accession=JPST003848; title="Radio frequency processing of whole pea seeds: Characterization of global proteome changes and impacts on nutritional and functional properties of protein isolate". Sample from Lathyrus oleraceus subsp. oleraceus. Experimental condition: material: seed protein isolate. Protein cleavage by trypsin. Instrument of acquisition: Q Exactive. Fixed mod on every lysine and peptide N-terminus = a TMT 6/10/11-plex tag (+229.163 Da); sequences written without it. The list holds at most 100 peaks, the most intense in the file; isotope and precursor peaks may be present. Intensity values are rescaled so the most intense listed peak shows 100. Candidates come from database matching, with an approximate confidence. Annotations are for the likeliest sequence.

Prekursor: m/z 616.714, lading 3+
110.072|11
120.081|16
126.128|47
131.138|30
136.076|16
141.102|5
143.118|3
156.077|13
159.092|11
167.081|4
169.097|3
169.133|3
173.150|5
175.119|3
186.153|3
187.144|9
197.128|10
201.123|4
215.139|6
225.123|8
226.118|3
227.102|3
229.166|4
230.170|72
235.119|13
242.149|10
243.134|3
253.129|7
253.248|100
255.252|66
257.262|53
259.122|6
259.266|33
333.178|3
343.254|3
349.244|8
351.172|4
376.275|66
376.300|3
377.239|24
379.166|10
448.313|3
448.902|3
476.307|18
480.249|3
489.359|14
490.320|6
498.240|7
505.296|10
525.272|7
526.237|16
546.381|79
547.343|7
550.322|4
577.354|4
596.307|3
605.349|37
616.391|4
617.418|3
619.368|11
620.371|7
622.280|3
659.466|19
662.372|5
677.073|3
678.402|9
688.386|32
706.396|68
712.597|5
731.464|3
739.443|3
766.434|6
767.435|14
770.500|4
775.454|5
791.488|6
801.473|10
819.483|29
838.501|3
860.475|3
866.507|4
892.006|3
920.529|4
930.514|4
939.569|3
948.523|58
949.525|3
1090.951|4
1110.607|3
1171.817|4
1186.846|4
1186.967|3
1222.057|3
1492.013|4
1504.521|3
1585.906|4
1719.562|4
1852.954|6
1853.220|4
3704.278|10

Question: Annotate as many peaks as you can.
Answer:
546.381 → y3
230.170 → intact tag
706.396 → b4
376.275 → y1
948.523 → b6
126.128 → reporter
605.349 → b3
688.386 → b4-H2O
131.138 → reporter
819.483 → b5
377.239 → b1
659.466 → y4
476.307 → b2
120.081 → imm(F)
489.359 → y2
242.149 → LQ internal
801.473 → b5-H2O
197.128 → TI-H2O internal
678.402 → y10-NH3 2+
187.144 → TI-CO internal
225.123 → IE-H2O internal
349.244 → a1
215.139 → TI internal
791.488 → a5
920.529 → a6
930.514 → b6-H2O
770.500 → y5-NH3
577.354 → a3
448.313 → a2
949.525 → b6 iso1
243.134 → IE internal

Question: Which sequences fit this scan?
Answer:
* FVETIELQIGLK - 99%